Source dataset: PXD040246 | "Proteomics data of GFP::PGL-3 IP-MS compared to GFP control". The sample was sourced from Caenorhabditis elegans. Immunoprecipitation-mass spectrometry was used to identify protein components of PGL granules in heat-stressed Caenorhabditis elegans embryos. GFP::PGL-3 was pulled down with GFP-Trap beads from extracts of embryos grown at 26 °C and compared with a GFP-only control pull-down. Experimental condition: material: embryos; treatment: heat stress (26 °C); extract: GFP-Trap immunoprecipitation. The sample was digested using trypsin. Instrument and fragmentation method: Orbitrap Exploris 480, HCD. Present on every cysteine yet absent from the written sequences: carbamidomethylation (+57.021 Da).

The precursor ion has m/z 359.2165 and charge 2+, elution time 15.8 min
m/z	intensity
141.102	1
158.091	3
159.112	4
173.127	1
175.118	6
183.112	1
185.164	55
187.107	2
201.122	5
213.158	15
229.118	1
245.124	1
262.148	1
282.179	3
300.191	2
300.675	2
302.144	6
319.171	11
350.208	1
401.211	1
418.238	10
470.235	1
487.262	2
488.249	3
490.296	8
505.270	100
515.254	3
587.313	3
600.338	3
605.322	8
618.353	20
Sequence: VLSVGSR (99%)
Theoretical neutral mass: 716.4181 Da | Mass error: +0.5 ppm | Stretches of unproven order: none
Labelled peaks: y1-NH3 (158.091); internal SV-CO (159.112); internal LS-CO (173.127); y1 (175.118); internal LS-H2O (183.112); a2 (185.164); internal SV (187.107); internal LS (201.122); b2 (213.158); y2-NH3 (245.124); y2 (262.148); b3-H2O (282.179); b3 (300.191); y6-H2O++ (300.675); y3-NH3 (302.144); y3 (319.171); precursor-H2O++ (350.208); y4-NH3 (401.211); y4 (418.238); y5-H2O (487.262); y5-NH3 (488.249); y5 (505.270); y6-H2O (600.338); y6 (618.353)